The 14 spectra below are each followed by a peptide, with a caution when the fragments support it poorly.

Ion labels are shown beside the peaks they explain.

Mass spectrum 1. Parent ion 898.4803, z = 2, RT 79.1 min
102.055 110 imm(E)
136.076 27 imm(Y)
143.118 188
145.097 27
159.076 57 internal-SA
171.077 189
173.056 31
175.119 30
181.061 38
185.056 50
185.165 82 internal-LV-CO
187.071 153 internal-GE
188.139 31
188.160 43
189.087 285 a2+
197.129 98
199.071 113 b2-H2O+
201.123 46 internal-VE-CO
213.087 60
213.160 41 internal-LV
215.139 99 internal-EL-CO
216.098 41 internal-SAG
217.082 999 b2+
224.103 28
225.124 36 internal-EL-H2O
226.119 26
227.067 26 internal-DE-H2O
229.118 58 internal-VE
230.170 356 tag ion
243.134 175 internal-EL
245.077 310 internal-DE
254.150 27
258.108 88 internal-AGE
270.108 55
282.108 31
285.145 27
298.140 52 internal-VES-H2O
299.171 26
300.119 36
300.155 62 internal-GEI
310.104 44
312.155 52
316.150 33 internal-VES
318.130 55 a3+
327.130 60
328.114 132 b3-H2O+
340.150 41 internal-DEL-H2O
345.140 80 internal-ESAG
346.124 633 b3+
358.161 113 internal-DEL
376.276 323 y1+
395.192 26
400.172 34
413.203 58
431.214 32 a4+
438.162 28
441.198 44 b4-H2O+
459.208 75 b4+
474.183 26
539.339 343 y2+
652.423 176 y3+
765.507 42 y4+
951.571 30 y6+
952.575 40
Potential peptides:
  TDELVESAGEIIYK(tmt) (99%)
PTMs: a TMT 6/10/11-plex tag on K14
Calculated mass: 1794.9454 Da
Bonds covered: 8 of 13
Observed mass: 1794.946 Da

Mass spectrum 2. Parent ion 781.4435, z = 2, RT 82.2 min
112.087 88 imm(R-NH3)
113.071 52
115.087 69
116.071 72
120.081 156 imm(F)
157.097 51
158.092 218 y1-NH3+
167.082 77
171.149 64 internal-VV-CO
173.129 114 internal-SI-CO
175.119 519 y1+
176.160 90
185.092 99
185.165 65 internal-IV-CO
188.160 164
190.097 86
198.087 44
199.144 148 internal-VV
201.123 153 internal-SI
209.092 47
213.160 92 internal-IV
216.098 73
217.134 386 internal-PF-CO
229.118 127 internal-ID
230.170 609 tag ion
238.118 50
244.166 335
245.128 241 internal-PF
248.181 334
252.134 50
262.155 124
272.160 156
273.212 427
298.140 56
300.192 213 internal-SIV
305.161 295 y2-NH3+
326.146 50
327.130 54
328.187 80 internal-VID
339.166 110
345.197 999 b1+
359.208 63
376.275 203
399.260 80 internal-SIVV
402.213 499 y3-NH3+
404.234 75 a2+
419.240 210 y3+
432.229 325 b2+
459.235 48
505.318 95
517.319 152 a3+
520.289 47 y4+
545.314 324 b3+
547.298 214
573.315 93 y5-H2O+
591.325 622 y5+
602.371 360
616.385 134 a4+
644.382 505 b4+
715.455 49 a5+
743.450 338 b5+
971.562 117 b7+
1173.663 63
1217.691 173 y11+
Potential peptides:
  (tmt)-N(deam)SIVVIDATPFR (99%)
PTMs: a TMT 6/10/11-plex tag on the N-terminus and deamidation on N1
Calculated mass: 1560.8714 Da
Bonds covered: 9 of 11
Observed mass: 1560.872 Da

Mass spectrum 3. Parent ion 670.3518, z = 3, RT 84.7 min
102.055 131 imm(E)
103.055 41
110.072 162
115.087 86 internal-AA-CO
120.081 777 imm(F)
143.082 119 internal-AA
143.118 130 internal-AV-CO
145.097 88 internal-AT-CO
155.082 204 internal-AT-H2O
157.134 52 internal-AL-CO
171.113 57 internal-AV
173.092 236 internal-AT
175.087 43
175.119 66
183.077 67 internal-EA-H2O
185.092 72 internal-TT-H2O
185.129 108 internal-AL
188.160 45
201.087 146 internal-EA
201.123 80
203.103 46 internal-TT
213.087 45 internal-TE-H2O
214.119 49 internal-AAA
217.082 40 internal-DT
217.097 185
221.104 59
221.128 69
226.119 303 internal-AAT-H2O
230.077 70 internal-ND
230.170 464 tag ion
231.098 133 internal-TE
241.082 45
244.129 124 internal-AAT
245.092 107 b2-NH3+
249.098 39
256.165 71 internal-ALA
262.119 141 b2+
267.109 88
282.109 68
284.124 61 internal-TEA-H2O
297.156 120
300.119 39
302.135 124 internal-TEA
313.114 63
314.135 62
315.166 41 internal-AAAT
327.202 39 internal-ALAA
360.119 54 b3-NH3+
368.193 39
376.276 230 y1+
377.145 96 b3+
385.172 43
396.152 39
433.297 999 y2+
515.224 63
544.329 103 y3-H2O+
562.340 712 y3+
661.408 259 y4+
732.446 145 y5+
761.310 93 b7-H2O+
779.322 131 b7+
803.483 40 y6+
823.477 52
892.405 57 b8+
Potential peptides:
  FNDTTEALAAATAAVEGK(tmt) (99%)
PTMs: a TMT 6/10/11-plex tag on K18
Calculated mass: 2008.0316 Da
Bonds covered: 10 of 17
Observed mass: 2008.034 Da

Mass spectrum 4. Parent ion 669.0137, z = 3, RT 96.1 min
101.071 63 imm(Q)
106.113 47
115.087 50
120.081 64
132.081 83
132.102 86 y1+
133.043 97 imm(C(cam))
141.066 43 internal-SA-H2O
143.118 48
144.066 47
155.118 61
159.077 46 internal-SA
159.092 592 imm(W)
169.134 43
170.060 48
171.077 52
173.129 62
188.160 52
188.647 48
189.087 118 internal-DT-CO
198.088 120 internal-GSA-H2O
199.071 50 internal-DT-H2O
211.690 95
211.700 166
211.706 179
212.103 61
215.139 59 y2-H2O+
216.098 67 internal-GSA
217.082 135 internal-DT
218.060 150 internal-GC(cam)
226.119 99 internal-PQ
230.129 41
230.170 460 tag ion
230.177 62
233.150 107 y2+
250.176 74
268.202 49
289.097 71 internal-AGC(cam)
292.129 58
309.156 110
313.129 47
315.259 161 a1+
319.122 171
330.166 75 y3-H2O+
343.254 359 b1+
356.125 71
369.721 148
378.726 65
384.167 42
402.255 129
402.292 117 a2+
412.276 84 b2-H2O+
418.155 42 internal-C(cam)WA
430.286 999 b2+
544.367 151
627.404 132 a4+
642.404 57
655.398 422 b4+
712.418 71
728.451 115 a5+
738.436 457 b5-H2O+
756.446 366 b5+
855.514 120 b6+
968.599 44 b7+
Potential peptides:
  (tmt)-LSPQTVLGSAGC(cam)WADTL (99%)
PTMs: a TMT 6/10/11-plex tag on the N-terminus and carbamidomethylation on C12
Calculated mass: 2004.0189 Da
Bonds covered: 8 of 16
Observed mass: 2004.019 Da

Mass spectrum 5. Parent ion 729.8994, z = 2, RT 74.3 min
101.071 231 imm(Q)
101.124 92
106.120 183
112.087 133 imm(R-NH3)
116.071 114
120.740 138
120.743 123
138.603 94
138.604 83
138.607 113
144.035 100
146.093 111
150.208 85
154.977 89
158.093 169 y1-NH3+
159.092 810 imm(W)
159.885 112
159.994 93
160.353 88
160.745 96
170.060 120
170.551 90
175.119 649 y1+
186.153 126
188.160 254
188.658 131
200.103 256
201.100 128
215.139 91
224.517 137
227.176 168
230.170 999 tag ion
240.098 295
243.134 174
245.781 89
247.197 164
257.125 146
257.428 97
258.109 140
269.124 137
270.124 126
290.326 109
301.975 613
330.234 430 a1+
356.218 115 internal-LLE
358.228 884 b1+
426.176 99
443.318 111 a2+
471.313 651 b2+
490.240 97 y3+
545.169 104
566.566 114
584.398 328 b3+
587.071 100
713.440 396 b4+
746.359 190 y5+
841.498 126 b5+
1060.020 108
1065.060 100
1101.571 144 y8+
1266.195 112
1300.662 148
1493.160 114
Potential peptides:
  (tmt)-QLLEQQWER (99%)
PTMs: a TMT 6/10/11-plex tag on the N-terminus
Calculated mass: 1457.7830 Da
Bonds covered: 7 of 8
Observed mass: 1457.784 Da

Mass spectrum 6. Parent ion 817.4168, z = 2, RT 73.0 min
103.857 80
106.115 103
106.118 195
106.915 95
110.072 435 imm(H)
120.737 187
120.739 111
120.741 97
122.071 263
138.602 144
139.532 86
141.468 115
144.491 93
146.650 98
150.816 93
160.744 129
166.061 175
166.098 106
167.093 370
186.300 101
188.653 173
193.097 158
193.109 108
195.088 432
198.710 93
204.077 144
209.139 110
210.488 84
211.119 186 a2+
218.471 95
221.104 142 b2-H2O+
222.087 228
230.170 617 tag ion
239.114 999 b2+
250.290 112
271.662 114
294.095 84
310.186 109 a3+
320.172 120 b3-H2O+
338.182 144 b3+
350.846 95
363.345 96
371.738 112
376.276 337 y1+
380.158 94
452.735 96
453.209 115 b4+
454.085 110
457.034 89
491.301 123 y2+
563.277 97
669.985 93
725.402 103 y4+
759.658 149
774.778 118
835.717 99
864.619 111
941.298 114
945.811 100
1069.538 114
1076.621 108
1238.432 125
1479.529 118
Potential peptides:
  THVDIVEDFSDK(tmt) (99%)
PTMs: a TMT 6/10/11-plex tag on K12
Calculated mass: 1632.8198 Da
Bonds covered: 6 of 11
Observed mass: 1632.819 Da

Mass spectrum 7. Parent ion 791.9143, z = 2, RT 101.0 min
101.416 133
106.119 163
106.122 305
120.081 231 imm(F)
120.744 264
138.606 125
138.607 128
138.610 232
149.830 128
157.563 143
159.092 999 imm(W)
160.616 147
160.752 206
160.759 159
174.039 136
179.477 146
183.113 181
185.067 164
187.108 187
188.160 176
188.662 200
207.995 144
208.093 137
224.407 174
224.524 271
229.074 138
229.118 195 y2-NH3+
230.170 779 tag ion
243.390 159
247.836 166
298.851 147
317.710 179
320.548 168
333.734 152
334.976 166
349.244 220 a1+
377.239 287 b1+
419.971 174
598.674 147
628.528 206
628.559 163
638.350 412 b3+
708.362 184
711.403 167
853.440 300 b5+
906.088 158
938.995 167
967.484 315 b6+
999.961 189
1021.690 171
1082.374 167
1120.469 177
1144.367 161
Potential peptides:
  (tmt)-FFNTNNIWANL (40%)
Observed mass: 1581.814 Da

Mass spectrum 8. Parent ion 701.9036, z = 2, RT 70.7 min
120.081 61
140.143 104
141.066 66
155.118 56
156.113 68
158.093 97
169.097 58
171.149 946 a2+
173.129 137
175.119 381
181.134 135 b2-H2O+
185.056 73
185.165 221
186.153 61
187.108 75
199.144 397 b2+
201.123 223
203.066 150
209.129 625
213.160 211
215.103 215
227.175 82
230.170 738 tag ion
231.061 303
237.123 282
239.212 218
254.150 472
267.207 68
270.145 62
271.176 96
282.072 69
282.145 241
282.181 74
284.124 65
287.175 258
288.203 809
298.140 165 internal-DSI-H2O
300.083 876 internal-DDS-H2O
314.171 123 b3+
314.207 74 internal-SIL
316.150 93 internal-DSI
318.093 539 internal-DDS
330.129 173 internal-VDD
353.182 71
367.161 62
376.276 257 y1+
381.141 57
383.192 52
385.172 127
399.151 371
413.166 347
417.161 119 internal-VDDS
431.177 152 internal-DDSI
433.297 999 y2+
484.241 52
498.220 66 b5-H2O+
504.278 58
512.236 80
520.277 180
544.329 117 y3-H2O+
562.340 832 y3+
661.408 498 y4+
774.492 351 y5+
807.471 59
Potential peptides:
  VVDDSILVEGK(tmt) (99%)
PTMs: a TMT 6/10/11-plex tag on K11
Calculated mass: 1401.7918 Da
Bonds covered: 7 of 10
Observed mass: 1401.793 Da

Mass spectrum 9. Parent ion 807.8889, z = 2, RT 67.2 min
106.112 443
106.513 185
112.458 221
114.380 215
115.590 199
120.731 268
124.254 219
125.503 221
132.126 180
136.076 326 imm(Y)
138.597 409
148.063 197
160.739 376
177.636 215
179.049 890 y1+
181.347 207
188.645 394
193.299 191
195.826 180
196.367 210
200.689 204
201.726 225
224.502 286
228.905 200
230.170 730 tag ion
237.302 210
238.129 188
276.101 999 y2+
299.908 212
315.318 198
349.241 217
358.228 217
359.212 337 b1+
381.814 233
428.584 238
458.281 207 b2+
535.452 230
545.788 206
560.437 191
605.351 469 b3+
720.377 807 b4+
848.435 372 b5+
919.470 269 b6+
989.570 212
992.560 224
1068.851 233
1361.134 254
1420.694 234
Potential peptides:
  (tmt)-EVFDQAIGYSPC(cam) (99%)
PTMs: a TMT 6/10/11-plex tag on the N-terminus and carbamidomethylation on C12
Calculated mass: 1613.7598 Da
Bonds covered: 8 of 11
Observed mass: 1613.763 Da

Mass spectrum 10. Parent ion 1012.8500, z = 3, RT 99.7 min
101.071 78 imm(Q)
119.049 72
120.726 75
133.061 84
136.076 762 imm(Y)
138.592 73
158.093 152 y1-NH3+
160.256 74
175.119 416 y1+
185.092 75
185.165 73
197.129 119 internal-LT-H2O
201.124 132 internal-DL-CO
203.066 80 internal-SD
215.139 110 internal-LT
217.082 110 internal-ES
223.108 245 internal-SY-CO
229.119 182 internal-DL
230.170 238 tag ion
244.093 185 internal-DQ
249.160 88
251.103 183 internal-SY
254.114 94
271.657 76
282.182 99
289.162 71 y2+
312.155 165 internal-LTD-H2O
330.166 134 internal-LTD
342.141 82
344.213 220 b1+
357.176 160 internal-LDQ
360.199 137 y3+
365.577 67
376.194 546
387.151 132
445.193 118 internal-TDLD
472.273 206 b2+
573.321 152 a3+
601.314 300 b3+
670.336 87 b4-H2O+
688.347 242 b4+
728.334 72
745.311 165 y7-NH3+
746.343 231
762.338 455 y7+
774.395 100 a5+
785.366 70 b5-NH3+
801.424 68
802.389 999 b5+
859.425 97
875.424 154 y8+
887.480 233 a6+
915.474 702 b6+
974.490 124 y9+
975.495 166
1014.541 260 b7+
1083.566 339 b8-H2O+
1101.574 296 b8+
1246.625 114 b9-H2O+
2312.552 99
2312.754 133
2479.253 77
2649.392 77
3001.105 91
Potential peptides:
  (tmt)-NQESNLVSYLTDLDQLVIP(ox)SSDANR (65%)
Observed mass: 3035.528 Da

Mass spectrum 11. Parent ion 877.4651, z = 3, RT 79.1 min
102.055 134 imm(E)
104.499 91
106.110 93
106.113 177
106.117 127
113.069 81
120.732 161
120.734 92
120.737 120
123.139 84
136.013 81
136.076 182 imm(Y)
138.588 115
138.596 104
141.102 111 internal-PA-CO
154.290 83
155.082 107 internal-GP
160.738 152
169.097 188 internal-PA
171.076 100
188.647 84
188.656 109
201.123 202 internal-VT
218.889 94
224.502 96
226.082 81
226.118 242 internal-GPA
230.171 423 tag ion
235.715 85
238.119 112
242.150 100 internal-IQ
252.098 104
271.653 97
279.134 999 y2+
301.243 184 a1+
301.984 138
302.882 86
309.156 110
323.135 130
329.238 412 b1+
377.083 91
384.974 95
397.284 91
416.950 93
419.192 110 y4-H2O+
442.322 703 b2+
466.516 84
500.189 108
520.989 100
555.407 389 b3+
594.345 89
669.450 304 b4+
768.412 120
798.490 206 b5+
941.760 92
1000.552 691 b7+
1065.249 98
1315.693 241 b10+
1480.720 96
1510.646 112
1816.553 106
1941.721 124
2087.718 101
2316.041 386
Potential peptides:
  (tmt)-VLINESDVTDIQALIDGPAGTPY (90%)
PTMs: a TMT 6/10/11-plex tag on the N-terminus
Calculated mass: 2629.3690 Da
Bonds covered: 8 of 22
Observed mass: 2629.373 Da

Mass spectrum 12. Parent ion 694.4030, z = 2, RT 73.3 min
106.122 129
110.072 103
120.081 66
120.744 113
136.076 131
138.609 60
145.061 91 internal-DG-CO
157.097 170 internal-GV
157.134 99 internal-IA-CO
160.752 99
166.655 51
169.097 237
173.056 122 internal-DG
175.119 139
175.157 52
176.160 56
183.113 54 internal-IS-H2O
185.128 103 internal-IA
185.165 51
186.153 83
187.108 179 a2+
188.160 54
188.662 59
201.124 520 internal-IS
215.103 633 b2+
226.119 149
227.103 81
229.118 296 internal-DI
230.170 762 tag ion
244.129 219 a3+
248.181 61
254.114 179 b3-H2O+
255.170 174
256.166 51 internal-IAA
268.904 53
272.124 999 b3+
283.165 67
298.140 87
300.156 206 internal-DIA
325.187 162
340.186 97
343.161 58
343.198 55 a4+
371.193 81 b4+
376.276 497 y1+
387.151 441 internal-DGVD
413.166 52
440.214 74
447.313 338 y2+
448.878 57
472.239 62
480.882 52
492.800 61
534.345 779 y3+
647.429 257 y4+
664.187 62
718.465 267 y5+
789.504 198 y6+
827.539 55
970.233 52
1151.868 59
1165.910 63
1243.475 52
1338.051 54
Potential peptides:
  VDGVDIAAISAK(tmt) (99%)
PTMs: a TMT 6/10/11-plex tag on K12
Calculated mass: 1386.7921 Da
Bonds covered: 9 of 11
Observed mass: 1386.791 Da

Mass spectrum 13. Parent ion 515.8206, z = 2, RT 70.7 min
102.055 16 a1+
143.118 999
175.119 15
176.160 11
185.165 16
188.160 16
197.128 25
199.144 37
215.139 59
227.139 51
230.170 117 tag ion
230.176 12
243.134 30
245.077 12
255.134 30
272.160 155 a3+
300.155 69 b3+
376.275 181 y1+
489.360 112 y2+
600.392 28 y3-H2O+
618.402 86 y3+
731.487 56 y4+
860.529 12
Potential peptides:
  EVALELK(tmt) (98%)
PTMs: a TMT 6/10/11-plex tag on K7
Calculated mass: 1029.6273 Da
Bonds covered: 4 of 6
Observed mass: 1029.627 Da

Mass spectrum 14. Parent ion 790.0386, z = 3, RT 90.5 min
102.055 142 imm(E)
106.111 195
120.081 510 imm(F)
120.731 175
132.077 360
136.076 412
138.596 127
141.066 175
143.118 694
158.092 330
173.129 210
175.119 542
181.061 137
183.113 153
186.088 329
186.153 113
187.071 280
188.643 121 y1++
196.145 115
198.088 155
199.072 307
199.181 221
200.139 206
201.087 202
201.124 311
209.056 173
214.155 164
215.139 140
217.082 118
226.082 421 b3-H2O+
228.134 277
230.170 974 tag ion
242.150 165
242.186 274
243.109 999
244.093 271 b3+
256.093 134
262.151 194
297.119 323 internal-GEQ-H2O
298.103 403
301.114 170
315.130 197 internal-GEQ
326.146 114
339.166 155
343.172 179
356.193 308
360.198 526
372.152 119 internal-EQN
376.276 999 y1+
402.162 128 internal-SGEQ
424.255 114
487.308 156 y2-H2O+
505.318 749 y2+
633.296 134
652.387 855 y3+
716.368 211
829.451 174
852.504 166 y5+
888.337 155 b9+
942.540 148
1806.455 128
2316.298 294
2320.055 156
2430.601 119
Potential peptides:
  AGDESGEQNAEADIESLFEK(tmt) (90%)
PTMs: a TMT 6/10/11-plex tag on K20
Calculated mass: 2367.0917 Da
Bonds covered: 6 of 19
Observed mass: 2367.094 Da

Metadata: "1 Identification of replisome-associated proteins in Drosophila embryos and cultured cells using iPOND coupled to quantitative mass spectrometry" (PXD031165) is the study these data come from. The sample was obtained from Drosophila melanogaster. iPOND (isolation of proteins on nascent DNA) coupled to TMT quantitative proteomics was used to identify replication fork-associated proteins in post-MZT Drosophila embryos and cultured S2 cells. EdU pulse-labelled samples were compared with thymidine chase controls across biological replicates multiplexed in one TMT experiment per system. Experimental condition: material: whole embryos; time: 3-5 h after egg laying (post-MZT); extract: iPOND streptavidin pull-down of EdU-labelled nascent chromatin; multiplexed conditions: EdU pulse and thymidine chase replicates. Protease for the digest: trypsin. The fragmentation method was HCD.